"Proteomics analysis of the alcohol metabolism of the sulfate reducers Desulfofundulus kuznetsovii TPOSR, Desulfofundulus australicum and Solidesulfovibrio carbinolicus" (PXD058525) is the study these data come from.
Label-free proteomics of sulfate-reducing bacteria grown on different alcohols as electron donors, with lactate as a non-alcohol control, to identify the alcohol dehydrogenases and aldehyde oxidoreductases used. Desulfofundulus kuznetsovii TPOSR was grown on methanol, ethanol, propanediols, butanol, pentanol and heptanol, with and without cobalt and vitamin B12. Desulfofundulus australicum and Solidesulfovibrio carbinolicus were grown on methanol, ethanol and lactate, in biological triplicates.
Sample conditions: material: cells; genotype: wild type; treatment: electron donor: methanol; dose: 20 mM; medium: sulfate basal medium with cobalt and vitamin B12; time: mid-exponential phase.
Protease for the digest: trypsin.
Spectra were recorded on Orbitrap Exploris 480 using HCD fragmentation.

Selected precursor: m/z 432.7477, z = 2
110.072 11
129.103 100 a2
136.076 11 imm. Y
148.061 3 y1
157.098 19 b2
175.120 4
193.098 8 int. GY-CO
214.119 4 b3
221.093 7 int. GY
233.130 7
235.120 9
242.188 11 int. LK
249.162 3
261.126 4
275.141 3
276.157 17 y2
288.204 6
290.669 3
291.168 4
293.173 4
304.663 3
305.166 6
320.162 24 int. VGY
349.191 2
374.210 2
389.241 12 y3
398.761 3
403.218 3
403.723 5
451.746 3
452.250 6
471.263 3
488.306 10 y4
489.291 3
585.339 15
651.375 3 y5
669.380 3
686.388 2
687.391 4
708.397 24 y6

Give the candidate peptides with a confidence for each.
GVGYVLKE [0.99]
Probable co-eluting peptide: PYIPHTPAEIR [z=3] - y1 175.120, b2 261.126, y2 288.204, b3 374.210, b4 471.263, y5 585.339, y6 686.388